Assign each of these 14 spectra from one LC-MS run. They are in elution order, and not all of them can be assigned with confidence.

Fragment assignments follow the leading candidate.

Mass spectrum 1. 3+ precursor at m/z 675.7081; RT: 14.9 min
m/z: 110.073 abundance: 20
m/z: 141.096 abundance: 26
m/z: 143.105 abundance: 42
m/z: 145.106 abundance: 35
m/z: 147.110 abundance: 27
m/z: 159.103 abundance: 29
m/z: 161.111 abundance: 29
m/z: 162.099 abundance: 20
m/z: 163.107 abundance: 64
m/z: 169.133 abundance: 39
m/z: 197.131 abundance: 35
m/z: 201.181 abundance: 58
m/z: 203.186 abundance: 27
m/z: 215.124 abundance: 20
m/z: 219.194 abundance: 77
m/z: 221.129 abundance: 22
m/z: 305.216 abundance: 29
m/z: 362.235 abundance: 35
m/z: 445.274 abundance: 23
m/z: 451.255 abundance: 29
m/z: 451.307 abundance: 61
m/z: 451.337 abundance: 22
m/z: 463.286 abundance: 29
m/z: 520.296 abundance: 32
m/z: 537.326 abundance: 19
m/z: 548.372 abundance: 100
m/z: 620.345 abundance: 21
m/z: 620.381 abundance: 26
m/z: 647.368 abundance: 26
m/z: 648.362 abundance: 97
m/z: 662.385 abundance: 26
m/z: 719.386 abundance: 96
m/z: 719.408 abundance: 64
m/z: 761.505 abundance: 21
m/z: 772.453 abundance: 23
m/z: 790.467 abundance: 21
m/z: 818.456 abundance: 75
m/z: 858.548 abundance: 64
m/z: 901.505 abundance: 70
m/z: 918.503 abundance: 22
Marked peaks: 548.372 (y2+), 858.548 (y5+), 362.235 (b1+), 463.286 (b2+), 520.296 (b3+), 648.362 (b4+), 719.408 (b5+), 818.456 (b6+), 445.274 (b2-H2O+), 901.505 (b7-H2O+), 305.216 (whole tag)
Hits:
1. [+304.2054]-GTGQAVTFTPVNPK[+304.2054] (confidence 90%)
Backbone bonds with an ion: 8 of 13 | From protein: Miraculin (Ahy_B05g074362, A0A444YYM4) | Protein's organism: Arachis hypogaea

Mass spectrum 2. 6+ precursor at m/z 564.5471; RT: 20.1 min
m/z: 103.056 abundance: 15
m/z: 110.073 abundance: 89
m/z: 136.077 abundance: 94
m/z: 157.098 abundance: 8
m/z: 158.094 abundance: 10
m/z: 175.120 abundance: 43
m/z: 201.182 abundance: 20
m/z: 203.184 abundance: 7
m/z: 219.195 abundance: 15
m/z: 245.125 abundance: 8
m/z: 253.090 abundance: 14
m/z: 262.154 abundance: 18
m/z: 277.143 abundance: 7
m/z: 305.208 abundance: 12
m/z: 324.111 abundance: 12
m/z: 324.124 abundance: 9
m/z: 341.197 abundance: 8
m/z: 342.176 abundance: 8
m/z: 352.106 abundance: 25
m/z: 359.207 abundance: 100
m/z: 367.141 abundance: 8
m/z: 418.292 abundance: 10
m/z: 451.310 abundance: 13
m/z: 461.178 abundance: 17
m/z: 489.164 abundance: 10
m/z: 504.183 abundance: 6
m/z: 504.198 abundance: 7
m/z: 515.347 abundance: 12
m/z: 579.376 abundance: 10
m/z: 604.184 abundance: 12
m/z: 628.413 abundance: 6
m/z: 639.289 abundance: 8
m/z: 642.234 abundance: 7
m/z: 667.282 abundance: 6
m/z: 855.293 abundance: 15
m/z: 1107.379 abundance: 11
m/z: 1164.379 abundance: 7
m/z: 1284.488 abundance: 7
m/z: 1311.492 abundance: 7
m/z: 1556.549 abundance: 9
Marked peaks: none
Hits: no peptide assigned

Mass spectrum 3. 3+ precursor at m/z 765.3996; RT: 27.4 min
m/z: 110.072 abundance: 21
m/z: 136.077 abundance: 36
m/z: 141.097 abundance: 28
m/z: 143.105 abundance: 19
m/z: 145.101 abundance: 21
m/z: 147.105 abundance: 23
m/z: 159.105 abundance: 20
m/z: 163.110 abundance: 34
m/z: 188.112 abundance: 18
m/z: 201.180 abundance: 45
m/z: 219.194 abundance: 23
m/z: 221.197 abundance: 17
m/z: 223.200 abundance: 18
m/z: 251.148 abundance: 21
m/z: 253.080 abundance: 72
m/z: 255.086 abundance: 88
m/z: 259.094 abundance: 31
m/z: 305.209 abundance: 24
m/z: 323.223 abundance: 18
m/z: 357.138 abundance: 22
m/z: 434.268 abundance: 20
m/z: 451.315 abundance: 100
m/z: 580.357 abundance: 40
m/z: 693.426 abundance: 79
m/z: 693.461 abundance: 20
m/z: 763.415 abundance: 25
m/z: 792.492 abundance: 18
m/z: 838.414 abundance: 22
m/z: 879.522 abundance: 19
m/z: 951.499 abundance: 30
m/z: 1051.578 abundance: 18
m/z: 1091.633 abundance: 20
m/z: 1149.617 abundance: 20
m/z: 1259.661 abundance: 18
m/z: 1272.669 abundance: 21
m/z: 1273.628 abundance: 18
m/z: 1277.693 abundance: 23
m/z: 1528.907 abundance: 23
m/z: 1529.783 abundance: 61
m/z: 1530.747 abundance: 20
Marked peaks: none
Hits: no reliable match

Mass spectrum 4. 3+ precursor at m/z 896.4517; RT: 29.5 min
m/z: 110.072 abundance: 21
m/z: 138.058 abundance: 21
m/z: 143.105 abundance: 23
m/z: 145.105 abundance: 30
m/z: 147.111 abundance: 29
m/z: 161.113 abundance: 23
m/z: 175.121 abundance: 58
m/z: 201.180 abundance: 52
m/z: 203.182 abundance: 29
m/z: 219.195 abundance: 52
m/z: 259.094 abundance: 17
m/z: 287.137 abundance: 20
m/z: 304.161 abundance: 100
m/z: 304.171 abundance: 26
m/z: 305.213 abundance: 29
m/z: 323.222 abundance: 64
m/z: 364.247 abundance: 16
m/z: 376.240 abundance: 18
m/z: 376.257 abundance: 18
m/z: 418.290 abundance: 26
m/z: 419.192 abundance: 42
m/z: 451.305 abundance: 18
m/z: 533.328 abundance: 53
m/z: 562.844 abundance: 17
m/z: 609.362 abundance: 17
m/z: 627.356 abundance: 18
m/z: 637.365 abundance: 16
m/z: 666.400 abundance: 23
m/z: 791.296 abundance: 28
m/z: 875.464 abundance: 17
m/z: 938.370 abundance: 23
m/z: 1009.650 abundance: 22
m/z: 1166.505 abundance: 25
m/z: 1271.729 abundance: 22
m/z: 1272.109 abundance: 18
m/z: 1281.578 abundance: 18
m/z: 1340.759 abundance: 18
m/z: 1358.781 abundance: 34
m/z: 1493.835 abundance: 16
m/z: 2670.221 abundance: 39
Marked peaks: none
Hits: none found

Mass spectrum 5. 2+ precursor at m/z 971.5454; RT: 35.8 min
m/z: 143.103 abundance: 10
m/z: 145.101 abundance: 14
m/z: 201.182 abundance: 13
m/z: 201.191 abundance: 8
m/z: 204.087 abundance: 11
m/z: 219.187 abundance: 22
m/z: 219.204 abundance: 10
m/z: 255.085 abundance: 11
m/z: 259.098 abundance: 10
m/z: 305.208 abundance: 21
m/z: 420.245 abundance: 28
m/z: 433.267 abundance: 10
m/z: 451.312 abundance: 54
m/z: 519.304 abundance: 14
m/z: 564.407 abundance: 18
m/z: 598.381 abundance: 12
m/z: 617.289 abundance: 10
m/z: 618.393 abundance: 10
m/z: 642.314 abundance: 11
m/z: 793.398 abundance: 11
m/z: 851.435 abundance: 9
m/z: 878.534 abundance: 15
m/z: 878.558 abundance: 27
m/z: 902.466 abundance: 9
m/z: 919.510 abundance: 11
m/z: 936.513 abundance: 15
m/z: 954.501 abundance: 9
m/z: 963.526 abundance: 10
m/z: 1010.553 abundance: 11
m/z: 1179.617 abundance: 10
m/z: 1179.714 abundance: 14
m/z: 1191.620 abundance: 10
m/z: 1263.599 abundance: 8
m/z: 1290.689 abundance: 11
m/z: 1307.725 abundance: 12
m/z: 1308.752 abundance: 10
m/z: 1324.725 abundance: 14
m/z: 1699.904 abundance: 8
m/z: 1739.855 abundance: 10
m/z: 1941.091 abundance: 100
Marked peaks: 451.312 (y1+), 598.381 (y2+), 1324.725 (y8+), 420.245 (b1+), 519.304 (b2+), 305.208 (whole tag)
Hits:
1. [+304.2054]-DVVFTYDVTFK[+304.2054] (confidence 75%)

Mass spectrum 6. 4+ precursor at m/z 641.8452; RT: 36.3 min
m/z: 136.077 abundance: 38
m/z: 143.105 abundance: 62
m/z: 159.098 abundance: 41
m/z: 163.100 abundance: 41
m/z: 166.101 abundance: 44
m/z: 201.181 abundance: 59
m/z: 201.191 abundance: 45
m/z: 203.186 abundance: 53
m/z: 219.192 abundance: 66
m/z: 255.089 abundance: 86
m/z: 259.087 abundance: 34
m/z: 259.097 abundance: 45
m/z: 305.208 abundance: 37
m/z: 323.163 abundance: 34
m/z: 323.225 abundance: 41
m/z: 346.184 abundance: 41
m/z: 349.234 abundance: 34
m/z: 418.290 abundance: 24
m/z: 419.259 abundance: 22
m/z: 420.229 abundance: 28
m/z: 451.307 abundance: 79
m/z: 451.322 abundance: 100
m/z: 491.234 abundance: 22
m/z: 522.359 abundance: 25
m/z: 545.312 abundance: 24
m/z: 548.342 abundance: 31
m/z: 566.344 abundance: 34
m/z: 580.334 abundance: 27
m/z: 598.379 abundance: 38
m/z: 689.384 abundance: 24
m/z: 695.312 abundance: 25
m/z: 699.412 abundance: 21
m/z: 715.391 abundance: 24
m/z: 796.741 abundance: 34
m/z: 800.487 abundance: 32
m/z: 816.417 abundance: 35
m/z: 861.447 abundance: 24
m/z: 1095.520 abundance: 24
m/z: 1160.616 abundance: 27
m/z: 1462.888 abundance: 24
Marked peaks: none
Hits: none found

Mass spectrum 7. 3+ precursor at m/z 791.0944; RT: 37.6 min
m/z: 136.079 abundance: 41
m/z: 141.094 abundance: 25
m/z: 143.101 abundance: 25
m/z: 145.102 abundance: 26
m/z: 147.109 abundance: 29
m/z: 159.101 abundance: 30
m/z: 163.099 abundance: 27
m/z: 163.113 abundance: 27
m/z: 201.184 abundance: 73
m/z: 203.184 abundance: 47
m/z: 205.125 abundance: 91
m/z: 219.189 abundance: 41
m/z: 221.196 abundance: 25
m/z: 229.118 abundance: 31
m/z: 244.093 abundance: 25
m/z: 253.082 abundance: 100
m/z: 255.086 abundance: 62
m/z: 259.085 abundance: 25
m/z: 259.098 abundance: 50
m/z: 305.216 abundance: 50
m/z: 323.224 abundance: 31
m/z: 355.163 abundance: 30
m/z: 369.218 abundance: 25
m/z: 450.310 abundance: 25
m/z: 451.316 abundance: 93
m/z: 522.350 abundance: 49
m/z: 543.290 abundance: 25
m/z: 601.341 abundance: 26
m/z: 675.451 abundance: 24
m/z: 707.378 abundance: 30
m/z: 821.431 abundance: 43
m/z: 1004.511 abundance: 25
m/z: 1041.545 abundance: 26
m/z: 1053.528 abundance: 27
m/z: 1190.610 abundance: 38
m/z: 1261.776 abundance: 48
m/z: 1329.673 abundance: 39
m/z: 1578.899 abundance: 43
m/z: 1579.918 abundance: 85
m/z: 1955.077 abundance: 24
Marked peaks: none
Hits: unassigned

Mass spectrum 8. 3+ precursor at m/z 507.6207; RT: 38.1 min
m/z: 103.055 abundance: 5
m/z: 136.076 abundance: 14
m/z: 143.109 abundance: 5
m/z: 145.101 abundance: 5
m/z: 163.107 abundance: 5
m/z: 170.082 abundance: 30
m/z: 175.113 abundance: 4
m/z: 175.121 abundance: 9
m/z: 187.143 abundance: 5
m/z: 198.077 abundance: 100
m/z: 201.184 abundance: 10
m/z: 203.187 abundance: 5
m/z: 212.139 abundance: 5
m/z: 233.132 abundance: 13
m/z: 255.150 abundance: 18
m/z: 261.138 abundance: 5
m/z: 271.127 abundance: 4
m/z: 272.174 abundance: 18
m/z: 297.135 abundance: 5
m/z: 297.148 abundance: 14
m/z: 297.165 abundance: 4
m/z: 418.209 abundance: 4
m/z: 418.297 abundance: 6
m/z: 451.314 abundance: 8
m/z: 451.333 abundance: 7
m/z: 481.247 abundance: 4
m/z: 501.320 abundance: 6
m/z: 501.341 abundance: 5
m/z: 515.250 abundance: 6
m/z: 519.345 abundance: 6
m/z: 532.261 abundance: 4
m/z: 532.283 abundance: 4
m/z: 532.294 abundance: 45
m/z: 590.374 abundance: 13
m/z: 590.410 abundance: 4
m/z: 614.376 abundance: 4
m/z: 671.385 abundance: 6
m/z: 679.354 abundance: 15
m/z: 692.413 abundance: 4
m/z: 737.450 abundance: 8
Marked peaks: none
Hits: no peptide assigned

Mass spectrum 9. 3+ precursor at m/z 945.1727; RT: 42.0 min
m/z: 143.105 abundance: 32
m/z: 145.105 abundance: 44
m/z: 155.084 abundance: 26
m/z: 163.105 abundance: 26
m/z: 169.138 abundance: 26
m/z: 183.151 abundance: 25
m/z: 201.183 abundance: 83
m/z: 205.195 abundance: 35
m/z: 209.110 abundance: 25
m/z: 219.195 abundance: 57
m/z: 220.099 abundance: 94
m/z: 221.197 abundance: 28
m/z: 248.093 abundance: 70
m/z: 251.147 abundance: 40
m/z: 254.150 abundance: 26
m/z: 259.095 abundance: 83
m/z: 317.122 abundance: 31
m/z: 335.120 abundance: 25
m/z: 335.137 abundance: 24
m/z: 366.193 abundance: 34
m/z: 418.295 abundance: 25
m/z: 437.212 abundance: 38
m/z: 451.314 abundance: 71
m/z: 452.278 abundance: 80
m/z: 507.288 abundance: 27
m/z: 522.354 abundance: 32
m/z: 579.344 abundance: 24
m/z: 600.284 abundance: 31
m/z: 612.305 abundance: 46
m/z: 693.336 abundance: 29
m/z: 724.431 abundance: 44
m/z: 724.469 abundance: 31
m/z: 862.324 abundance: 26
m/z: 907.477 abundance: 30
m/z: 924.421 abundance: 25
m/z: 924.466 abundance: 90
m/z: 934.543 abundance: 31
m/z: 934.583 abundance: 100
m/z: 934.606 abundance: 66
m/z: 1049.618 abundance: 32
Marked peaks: none
Hits: unassigned

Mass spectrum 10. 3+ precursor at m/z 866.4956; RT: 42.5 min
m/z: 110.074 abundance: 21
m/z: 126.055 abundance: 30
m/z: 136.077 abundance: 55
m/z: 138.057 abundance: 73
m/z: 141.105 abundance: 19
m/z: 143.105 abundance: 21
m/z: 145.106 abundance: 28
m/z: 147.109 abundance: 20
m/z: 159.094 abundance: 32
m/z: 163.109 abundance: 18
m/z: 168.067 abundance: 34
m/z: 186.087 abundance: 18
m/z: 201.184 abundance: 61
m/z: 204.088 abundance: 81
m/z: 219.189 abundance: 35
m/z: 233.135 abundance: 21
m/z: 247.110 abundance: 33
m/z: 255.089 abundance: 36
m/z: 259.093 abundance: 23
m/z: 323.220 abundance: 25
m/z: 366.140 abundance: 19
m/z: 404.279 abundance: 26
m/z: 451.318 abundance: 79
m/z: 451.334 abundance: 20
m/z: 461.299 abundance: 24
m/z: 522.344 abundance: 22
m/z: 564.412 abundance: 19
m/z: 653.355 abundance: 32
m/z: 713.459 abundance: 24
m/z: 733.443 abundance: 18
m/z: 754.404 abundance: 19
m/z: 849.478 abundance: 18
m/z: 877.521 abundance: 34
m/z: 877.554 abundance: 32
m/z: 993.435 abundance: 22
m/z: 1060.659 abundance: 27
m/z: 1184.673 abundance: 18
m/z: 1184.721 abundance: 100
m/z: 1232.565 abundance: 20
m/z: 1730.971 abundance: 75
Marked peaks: none
Hits: no reliable match

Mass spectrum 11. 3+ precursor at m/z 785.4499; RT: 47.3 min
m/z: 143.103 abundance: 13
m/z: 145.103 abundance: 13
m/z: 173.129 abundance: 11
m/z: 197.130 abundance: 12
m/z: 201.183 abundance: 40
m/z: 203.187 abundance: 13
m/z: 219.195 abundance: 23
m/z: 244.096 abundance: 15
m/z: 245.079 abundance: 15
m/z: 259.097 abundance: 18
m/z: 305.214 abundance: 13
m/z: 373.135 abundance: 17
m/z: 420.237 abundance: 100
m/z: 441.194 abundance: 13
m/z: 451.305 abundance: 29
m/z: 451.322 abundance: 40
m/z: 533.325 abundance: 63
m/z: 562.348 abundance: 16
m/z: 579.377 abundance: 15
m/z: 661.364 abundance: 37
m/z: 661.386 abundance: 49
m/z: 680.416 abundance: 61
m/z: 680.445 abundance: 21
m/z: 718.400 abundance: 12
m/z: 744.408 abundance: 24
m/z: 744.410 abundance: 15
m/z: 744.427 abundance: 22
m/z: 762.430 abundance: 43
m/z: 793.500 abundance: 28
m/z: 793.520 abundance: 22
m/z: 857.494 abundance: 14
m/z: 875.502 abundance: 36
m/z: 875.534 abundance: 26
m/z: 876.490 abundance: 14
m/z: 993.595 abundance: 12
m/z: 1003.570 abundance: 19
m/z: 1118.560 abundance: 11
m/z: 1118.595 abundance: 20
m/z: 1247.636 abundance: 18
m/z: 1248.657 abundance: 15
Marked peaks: 451.322 (y1+), 579.377 (y2+), 680.416 (y3+), 793.500 (y4+), 420.237 (b1+), 533.325 (b2+), 661.386 (b3+), 762.430 (b4+), 875.502 (b5+), 1003.570 (b6+), 1118.595 (b7+), 1247.636 (b8+), 562.348 (y2-NH3+), 875.534 (y5-NH3+), 744.427 (b4-H2O+), 857.494 (b5-H2O+), 373.135 (internal QDE), 305.214 (whole tag)
Hits:
1. [+304.2054]-DIQTLQDELTVITQK[+304.2054] with an M+1 precursor (confidence 90%)
Backbone bonds with an ion: 12 of 14

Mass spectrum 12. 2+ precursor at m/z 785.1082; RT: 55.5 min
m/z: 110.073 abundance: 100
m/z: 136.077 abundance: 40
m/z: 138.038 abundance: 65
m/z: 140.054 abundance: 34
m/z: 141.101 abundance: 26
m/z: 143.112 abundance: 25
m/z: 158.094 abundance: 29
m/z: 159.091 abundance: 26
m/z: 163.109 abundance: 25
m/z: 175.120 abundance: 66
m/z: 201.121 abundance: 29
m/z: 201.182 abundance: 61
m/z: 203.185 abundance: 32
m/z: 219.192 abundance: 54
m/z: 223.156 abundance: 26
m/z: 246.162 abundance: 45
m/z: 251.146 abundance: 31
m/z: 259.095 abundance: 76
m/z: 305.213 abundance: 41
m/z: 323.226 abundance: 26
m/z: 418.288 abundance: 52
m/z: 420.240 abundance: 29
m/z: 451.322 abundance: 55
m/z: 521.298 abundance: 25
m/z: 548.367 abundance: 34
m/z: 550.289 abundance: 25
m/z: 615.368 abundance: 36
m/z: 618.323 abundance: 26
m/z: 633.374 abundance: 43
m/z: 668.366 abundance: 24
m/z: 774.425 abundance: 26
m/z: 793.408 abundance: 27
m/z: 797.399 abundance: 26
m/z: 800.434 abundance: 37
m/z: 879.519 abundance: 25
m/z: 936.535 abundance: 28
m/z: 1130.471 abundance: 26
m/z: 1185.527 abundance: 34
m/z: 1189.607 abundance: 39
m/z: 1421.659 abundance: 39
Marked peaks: none
Hits: no reliable match

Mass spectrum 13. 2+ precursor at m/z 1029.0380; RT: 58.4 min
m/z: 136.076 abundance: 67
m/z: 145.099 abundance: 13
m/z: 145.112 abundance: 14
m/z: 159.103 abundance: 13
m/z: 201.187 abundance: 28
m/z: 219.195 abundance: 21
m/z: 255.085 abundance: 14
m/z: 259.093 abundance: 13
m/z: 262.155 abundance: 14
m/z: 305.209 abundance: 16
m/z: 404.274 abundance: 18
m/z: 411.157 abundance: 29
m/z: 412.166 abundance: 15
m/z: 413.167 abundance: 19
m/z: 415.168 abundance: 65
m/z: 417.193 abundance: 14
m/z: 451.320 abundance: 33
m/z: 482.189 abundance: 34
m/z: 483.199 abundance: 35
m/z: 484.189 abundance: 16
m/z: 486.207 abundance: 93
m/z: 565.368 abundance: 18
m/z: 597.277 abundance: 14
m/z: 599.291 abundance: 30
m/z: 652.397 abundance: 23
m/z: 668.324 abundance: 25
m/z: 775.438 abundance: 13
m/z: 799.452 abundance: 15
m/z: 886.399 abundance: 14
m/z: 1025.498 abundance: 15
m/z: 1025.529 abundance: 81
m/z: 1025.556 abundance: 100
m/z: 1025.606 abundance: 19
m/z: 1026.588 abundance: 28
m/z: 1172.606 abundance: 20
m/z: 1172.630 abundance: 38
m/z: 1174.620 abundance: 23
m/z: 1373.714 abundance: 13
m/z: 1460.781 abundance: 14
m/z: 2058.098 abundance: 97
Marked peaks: none
Hits: unassigned

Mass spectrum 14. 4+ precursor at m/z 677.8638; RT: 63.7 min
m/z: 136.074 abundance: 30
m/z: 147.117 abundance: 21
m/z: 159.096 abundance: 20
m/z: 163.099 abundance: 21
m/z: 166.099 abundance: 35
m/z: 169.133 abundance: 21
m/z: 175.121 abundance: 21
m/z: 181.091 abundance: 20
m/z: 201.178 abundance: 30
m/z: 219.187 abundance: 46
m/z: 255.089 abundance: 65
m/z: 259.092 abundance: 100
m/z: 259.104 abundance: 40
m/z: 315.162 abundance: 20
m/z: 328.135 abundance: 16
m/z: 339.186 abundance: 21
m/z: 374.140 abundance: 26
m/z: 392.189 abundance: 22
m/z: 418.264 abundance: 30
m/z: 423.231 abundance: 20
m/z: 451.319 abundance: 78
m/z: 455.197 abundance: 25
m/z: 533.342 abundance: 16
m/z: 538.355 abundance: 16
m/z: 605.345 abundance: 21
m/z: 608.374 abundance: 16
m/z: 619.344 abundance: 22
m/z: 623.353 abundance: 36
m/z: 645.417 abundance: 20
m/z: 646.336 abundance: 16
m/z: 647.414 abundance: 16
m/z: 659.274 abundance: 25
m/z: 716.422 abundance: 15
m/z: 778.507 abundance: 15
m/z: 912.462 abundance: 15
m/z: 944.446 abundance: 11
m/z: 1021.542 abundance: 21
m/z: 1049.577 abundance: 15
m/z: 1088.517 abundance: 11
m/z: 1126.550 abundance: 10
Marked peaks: none
Hits: no peptide assigned

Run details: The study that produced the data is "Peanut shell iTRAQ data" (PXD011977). Sample organism: Arachis hypogaea. Recorded for this sample: run type: fraction series; material: shell; extract: high-pH reversed-phase peptide fraction; itraq channels: mixed treatment conditions. The sample was digested using trypsin. Spectra were acquired on TripleTOF 5600.